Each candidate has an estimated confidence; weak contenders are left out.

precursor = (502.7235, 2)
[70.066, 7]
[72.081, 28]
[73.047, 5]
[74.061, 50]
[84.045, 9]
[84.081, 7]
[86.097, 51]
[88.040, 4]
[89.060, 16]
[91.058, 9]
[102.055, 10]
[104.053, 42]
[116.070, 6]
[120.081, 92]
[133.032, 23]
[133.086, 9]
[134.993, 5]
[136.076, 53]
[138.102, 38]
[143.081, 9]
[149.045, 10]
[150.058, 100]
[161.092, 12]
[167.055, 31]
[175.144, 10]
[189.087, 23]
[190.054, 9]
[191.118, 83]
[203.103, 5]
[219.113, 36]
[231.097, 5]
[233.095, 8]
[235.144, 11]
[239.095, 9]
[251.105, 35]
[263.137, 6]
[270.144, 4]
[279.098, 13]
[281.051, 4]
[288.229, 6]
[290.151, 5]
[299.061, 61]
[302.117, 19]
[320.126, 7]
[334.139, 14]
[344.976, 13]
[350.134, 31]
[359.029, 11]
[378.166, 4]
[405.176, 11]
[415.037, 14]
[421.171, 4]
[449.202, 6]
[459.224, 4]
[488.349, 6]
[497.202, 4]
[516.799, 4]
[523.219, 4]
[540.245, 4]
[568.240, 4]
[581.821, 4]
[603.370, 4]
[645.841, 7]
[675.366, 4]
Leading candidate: AFADYVSTM
Estimated confidence: secure, 99%
PTMs: none; Elemental formula: C45H65N9O15S; Mass error: +0.4 ppm; Intensity explained: 60%; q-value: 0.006; Taxon: Homo sapiens; Observed mass: 1003.432 Da; Stretches of unproven order: A1-F2, V6-S7
Peak labels: 72.08 (imm V); 74.06 (imm T); 88.04 (imm D); 104.05 (imm M); 120.08 (imm F); 136.08 (imm Y); 150.06 (y1); 161.09 (internal-ST-28); 189.09 (internal-ST); 191.12 (a2); 219.11 (b2); 233.10 (y2-18); 235.14 (internal-YV-28); 251.11 (y2); 263.14 (internal-YV); 279.10 (internal-DY); 290.15 (b3); 320.13 (y3-18); 334.14 (internal-FAD); 350.13 (internal-ADY); 378.17 (internal-DYV); 405.18 (b4); 449.20 (internal-ADYV); 497.20 (internal-FADY); 540.25 (a5); 568.24 (b5)

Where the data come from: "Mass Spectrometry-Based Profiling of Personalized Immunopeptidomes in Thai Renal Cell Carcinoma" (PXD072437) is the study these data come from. The sample is from Homo sapiens. The sample: material: kidney tumour tissue; clinical group: renal cell carcinoma; extract: HLA class I immunopeptides (W6/32 immunoprecipitation); fraction: 3. The peptides went into the measurement without being digested by a protease. The mass spectrometer was Q Exactive HF.